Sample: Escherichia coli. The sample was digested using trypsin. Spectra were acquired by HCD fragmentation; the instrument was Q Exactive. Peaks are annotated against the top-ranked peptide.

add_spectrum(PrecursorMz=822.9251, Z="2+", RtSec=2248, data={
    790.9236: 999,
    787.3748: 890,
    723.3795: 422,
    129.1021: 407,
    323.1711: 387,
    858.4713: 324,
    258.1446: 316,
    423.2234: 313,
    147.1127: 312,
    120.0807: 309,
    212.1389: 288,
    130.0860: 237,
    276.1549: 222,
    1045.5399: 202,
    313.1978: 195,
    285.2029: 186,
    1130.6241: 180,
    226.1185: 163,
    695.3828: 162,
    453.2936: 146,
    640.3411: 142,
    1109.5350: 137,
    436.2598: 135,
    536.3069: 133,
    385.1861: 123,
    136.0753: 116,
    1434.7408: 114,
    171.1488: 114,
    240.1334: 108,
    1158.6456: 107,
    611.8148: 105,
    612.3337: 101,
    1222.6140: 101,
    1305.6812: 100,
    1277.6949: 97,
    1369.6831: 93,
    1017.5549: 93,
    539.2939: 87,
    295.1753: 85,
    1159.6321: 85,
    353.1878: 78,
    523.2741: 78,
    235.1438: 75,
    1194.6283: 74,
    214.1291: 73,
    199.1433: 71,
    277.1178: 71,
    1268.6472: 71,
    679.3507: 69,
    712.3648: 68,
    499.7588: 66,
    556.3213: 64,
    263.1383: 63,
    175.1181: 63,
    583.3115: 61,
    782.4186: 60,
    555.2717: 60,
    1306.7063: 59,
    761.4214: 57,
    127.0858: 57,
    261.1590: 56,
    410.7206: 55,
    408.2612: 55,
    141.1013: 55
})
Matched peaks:
imm. F 120.08
y1-H2O 129.10
y1-NH3 130.09
y1 147.11
b1 214.13
internal-PQ 226.12
y2-H2O 258.14
internal-LF 261.16
y2 276.15
internal-FE 277.12
a2 285.20
b2 313.20
internal-PPQ 323.17
b6-H2O++ 385.19
y3 423.22
y4 536.31
b4 539.29
b9++ 555.27
b10++ 611.81
b5 640.34
internal-PPQLFE 712.36
b6-CH4SO 723.38
y6 761.42
b6 787.37
precursor-CH4SO++ 790.92
y7 858.47
b9-CH4SO 1045.54
b9 1109.54
a10 1194.63
b10 1222.61
y11-CH4SO 1268.65
b11 1369.68
b12-CH4SO 1434.74
Best candidate: (cam)-RVPETM(ox)PPQLFEK [85%]
Modified residues: carbamidomethylation on the N-terminus and oxidation on M6; Chemical formula: C73H117N19O22S; Precursor mass error: +0.9 ppm; Matched intensity: 72%; Bonds covered: 10 of 12; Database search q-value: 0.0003; Protein: NAD(P)H dehydrogenase (quinone) (wrbA, P0A8G6); Protein positions: 38-50; Observed mass: 1643.836 Da